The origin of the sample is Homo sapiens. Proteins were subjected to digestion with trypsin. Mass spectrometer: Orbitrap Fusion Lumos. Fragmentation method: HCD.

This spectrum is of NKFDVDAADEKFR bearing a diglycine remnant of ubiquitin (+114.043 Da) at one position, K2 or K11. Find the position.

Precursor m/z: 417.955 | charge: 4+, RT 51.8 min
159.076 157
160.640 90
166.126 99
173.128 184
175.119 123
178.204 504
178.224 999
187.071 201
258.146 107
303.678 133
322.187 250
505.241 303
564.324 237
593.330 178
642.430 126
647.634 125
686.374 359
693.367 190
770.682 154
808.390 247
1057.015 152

There is a fit between b4 at 505.241, y3 at 564.324 and y5 at 808.390 and K11, and none between b4 at 505.241, y3 at 564.324 and y5 at 808.390 and K2. The site turns out to be K11: NKFDVDAADEK(+114.04)FR.

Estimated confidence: 0.99
Annotated peaks:
m/z 175.12: y1
m/z 322.19: y2
m/z 564.32: y3
m/z 693.37: y4
m/z 808.39: y5
m/z 505.24: b4